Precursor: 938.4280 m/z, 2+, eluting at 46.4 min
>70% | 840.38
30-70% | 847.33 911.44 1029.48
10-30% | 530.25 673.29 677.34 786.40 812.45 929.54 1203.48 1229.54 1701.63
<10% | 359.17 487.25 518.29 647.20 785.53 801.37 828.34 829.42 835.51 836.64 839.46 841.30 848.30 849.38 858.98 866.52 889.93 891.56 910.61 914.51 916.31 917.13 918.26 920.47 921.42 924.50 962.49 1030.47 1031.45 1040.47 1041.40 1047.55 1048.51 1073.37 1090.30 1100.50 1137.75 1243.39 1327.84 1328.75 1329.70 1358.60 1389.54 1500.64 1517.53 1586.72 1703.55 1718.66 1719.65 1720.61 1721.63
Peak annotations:
b6: 1029.48
y6: 847.33
b8: 1229.54
prec-H2O++: 929.54
b11: 1701.63
b3: 673.29
b4: 786.40
y9: 1203.48
y6 isotope: 848.30
b5: 914.51
y10: 1389.54
b9: 1358.60
y4: 647.20
b6 isotope: 1030.47
b2: 487.25
b7: 1100.50
b10: 1586.72
y3: 518.29
y8-NH3: 1073.37
y11-NH3: 1500.64
y11: 1517.53
y8: 1090.30
b1: 359.17
What it could be:
* (+229.16)-EQWIQDAEEC(+125.05)DR | 0.99
Modified residues: a TMT 6/10/11-plex tag on the N-terminus and N-ethylmaleimide on C10
Bond coverage: 11 of 11
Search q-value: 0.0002
Protein: Pre-mRNA-processing factor 6 (Prpf6, Q91YR7)

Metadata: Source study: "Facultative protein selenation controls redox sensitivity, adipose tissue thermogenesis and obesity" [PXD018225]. Sample origin: Mus musculus. For digestion, trypsin was used. Mass spectrometer LTQ Orbitrap Velos, fragmentation CID. Fragment tolerance: 0.5 m/z.